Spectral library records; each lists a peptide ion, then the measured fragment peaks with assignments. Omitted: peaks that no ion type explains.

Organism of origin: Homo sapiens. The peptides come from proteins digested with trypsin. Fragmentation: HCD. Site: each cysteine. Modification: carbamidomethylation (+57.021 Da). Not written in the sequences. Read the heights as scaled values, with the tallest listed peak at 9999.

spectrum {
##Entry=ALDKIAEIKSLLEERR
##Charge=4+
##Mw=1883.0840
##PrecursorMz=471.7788
m/z (Th)  rel. int. ion
-----------------------------
1013.565  425       y8-NH3
902.508   338       y7
885.482   865       y7-NH3
854.498   342       b8
798.442   377       y6-NH3
741.417   1311      b7
729.429   6493      y12^2+i
728.928   6410      y12^2
720.420   803       y12-NH3^2
719.920   429       y12-H2O^2
702.393   445       y5
685.361   895       y5-NH3
672.386   9999      y11^2
663.876   938       y11-NH3^2
663.379   617       y11-H2O^2
636.867   2069      y10^2
628.355   458       y10-NH3^2
627.862   582       y10-H2O^2
612.370   636       b6
589.306   341       y4
572.351   2871      y9^2
572.279   460       y4-NH3
567.664   1007      y14^3+i
567.331   586       y14^3
563.837   435       y9-NH3^2
541.337   1015      b5
528.986   954       y13^3
515.804   5497      y8^2
507.295   624       y8-NH3^2
506.800   429       y8-H2O^2
486.291   482       y12^3
460.264   963       y3
451.757   8521      y7^2
448.591   508       y11^3
442.750   346       y7-H2O^2
428.252   799       b4
408.240   920       y6^2
381.900   1205      y9^3
357.213   1955      b10^3
351.697   497       y5^2
331.220   2305      y2
314.170   865       int. IAE
313.209   666       y2-H2O
300.156   491       b3
244.129   2431      int. DK
243.134   344       int. EI
242.187   520       int. KI
230.635   4496      y3^2
229.118   414       int. LD
221.630   847       y3-H2O^2
215.139   329       int. EI-CO
201.123   1327      int. SL
201.087   516       int. AE
185.129   2266      b2
183.113   558       int. SL-H2O
175.119   4481      y1
173.129   2027      int. SL-CO
166.114   2063      y2^2
157.134   8734      a2
112.087   479       imm(R-NH3)
}
Posterior probability: 99%

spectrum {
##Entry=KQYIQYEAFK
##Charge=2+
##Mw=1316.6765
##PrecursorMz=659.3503
m/z (Th)  rel. int. ion
-----------------------------
1189.603  2741      y9
1172.581  824       y9-NH3
1171.591  516       b9
1061.539  3628      y8
1024.515  860       b8
953.486   231       b7
898.468   1004      y7
785.384   1037      y6
768.369   208       y6-NH3
661.372   235       b5
657.331   1133      y5
650.837   2429      precursor-NH3^2
595.301   256       y9^2
586.297   861       b9^2
533.313   533       b4
494.264   606       y4
420.228   614       b3
405.214   306       int. QYI
402.217   191       b3-H2O
365.221   1384      y3
364.152   135       int. YEA
294.184   1463      y2
277.154   150       y2-NH3
276.173   120       y2-H2O
257.162   1163      b2
240.135   2517      b2-NH3
239.152   2471      b2-H2O
147.114   2287      y1
136.077   173       imm(Y)
130.087   821       y1-NH3
129.103   9999      y1-H2O
120.082   1353      imm(F)
}
Posterior probability: 99%